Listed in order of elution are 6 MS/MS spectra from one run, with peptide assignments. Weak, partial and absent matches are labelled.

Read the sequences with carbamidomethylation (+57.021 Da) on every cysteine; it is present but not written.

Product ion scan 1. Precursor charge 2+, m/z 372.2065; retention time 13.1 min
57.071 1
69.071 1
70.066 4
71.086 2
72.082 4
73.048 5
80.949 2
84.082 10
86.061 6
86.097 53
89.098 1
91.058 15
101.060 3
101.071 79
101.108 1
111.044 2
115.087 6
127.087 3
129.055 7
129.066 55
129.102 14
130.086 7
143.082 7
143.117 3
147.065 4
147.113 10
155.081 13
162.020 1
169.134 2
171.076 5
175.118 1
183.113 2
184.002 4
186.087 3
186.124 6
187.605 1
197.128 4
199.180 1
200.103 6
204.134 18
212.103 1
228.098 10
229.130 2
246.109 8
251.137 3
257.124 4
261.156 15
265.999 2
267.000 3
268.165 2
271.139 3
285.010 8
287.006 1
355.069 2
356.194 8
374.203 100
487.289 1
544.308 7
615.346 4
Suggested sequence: GAAGIP[Oxidation]GGK (90%)
Labelled peaks:
57.071 1 unassigned
69.071 1 unassigned
70.066 4 immonium P
71.086 2 unassigned
72.082 4 unassigned
73.048 5 unassigned
80.949 2 unassigned
84.082 10 immonium K-NH3
86.061 6 unassigned
86.097 53 immonium L/I
89.098 1 unassigned
91.058 15 unassigned
101.060 3 unassigned
101.071 79 a2
101.108 1 immonium K
111.044 2 unassigned
115.087 6 AA-CO internal
127.087 3 unassigned
129.055 7 unassigned
129.066 55 b2
129.102 14 y1-H2O
130.086 7 y1-NH3
143.082 7 AA internal
143.117 3 unassigned
147.065 4 unassigned
147.113 10 y1
155.081 13 unassigned
162.020 1 unassigned
169.134 2 unassigned
171.076 5 P[Oxidation]G internal
175.118 1 unassigned
183.113 2 unassigned
184.002 4 unassigned
186.087 3 unassigned
186.124 6 y2-H2O
187.605 1 y4++
197.128 4 unassigned
199.180 1 unassigned
200.103 6 b3
204.134 18 y2
212.103 1 unassigned
228.098 10 P[Oxidation]GG internal
229.130 2 a4
246.109 8 unassigned
251.137 3 unassigned
257.124 4 b4
261.156 15 y3
265.999 2 unassigned
267.000 3 unassigned
268.165 2 unassigned
271.139 3 unassigned
285.010 8 unassigned
287.006 1 unassigned
355.069 2 unassigned
356.194 8 y4-H2O
374.203 100 y4
487.289 1 y5
544.308 7 y6
615.346 4 y7

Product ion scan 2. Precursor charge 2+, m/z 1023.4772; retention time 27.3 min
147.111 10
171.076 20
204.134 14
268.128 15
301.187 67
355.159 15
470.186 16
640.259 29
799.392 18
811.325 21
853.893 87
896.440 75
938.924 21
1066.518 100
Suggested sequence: GLP[Oxidation]GPP[Oxidation]GSNGNP[Oxidation]GPP[Oxidation]GPSGSPGK (30%)
Labelled peaks:
147.111 10 y1
171.076 20 P[Oxidation]G internal
204.134 14 y2
268.128 15 P[Oxidation]GP internal
301.187 67 y3
355.159 15 PP[Oxidation]GS internal
470.186 16 unassigned
640.259 29 unassigned
799.392 18 y9
811.325 21 unassigned
853.893 87 unassigned
896.440 75 y10
938.924 21 unassigned
1066.518 100 y12

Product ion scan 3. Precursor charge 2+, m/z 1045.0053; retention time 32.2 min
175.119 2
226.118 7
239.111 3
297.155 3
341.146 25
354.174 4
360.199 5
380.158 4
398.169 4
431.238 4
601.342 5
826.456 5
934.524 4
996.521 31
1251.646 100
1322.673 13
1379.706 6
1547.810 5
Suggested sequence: GSPGADGPAGAPGTP[Oxidation]GPQGIAGQR (40%)
Labelled peaks:
175.119 2 y1
226.118 7 PQ internal
239.111 3 unassigned
297.155 3 PAGA internal
341.146 25 PGAD internal
354.174 4 unassigned
360.199 5 y3
380.158 4 unassigned
398.169 4 PGADG internal
431.238 4 y4
601.342 5 y6
826.456 5 y8
934.524 4 unassigned
996.521 31 y10
1251.646 100 y13
1322.673 13 y14
1379.706 6 y15
1547.810 5 y17

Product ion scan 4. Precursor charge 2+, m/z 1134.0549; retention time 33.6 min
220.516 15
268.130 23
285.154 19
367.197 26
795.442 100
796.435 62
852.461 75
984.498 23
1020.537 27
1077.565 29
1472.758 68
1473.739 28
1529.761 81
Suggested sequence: GEGGPP[Oxidation]GVAGPPGGSGPAGPP[Oxidation]GPQGVK (30%)
Labelled peaks:
220.516 15 unassigned
268.130 23 GPP[Oxidation] internal
285.154 19 QGV internal
367.197 26 PP[Oxidation]GV internal
795.442 100 y8
796.435 62 unassigned
852.461 75 y9
984.498 23 unassigned
1020.537 27 y11
1077.565 29 y12
1472.758 68 y17
1473.739 28 unassigned
1529.761 81 y18

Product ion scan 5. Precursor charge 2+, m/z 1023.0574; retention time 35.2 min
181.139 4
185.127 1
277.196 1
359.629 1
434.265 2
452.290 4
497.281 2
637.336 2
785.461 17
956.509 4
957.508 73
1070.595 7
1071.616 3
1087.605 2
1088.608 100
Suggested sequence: unidentified

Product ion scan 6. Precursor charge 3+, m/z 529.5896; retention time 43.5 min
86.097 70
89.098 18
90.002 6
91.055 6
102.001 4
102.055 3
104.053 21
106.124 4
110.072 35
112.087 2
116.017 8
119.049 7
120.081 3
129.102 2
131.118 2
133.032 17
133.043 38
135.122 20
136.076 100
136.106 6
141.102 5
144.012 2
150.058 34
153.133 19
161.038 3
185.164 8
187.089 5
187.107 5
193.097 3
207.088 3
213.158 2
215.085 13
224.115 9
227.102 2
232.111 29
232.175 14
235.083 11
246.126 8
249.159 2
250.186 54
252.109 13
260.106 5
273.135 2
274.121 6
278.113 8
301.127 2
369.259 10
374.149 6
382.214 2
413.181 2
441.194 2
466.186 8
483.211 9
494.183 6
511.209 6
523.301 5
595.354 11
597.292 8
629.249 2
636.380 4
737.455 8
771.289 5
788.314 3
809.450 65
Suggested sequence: CVNHYGGYLCLPK[Label:13C(6)] (99%)
Labelled peaks:
86.097 70 immonium L/I
89.098 18 unassigned
90.002 6 unassigned
91.055 6 unassigned
102.001 4 unassigned
102.055 3 unassigned
104.053 21 unassigned
106.124 4 unassigned
110.072 35 immonium H
112.087 2 unassigned
116.017 8 unassigned
119.049 7 unassigned
120.081 3 unassigned
129.102 2 unassigned
131.118 2 unassigned
133.032 17 unassigned
133.043 38 a1
135.122 20 y1-H2O
136.076 100 immonium Y
136.106 6 y1-NH3
141.102 5 unassigned
144.012 2 unassigned
150.058 34 unassigned
153.133 19 y1
161.038 3 unassigned
185.164 8 unassigned
187.089 5 unassigned
187.107 5 unassigned
193.097 3 unassigned
207.088 3 unassigned
213.158 2 unassigned
215.085 13 unassigned
224.115 9 NH-CO internal
227.102 2 unassigned
232.111 29 a2
232.175 14 y2-H2O
235.083 11 unassigned
246.126 8 LC-CO internal
249.159 2 unassigned
250.186 54 y2
252.109 13 NH internal
260.106 5 b2
273.135 2 HY-CO internal
274.121 6 LC internal
278.113 8 YGG internal
301.127 2 HY internal
369.259 10 unassigned
374.149 6 b3
382.214 2 unassigned
413.181 2 unassigned
441.194 2 unassigned
466.186 8 unassigned
483.211 9 a4
494.183 6 b4-NH3
511.209 6 b4
523.301 5 y4
595.354 11 unassigned
597.292 8 unassigned
629.249 2 unassigned
636.380 4 y5
737.455 8 unassigned
771.289 5 b7-NH3
788.314 3 b7
809.450 65 unassigned

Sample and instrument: The biological source of the sample is Homo sapiens. Experimental condition: material: skin, forearm (sun-exposed); extract: cellular fraction (NaCl/CHAPS). Peptides were produced with trypsin as the protease. Which instrument? LTQ Orbitrap Velos.